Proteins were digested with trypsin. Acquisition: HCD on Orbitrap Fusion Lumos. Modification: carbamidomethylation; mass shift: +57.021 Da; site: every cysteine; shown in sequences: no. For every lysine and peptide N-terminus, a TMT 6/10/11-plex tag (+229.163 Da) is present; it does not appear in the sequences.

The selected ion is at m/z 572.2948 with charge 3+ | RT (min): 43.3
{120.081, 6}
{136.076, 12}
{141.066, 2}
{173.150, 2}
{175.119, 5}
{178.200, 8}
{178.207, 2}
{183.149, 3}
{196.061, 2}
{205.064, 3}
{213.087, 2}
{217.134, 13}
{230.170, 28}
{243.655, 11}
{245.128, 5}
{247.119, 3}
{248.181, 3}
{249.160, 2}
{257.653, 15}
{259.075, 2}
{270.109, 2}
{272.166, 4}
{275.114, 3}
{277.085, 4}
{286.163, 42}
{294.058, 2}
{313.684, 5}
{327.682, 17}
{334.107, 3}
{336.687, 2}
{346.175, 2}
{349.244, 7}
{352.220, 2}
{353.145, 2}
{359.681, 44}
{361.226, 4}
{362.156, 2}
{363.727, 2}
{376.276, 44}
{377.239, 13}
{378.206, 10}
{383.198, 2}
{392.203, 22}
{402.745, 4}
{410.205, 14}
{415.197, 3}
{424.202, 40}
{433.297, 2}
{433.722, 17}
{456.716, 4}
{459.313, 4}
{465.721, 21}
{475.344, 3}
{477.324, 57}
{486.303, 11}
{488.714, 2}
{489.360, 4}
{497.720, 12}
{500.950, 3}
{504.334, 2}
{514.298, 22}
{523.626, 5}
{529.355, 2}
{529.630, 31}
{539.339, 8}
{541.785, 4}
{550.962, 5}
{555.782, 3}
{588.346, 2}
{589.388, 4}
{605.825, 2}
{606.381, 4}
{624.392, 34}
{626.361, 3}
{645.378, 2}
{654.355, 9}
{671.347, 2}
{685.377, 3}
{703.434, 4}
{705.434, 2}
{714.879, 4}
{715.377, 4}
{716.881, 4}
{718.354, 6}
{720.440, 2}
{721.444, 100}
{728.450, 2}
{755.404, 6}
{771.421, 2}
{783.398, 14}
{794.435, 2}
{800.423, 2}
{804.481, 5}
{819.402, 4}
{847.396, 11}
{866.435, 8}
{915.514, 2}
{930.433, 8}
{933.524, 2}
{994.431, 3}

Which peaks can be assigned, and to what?
376.28 [y1+ +K], 477.32 [y2+ +T], 624.39 [y3+ +F], 721.44 [y4+ +P], 361.23 [y4++], 377.24 [b1+ +F], 514.30 [b2+ +H], 257.65 [b2++], 286.16 [b3++ +G], 718.35 [b4+ +M(+15.99)], 359.68 [b4++], 847.40 [b5+ +E], 424.20 [b5++], 994.43 [b6+ +M(+15.99)], 497.72 [b6++], 459.31 [y2-H2O+], 606.38 [y3-H2O+], 703.43 [y4-H2O+], 352.22 [y4-H2O++], 804.48 [y5-CH4SO+], 933.52 [y6-CH4SO+], 654.36 [b4-CH4SO+], 783.40 [b5-CH4SO+], 415.20 [b5-H2O++], 930.43 [b6-CH4SO+], 488.71 [b6-H2O++], 349.24 [a1+], 486.30 [a2+], 819.40 [a5+], 550.96 [p-CH4SO+++], 205.06 [internal GM(+15.99)], 217.13 [internal PF-CO], 245.13 [internal PF], 259.08 [internal M(+15.99)E-H2O], 277.09 [internal M(+15.99)E], 334.11 [internal GM(+15.99)E], 346.18 [internal PFT], 120.08 [imm. F], 230.17 [intact tag]

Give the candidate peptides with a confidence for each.
1. FHGM(+15.99)EM(+15.99)PFTK [0.99]

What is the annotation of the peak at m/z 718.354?
The peak at m/z 718.354 is b4+: the first 4 residues (FHGM), charge 1+.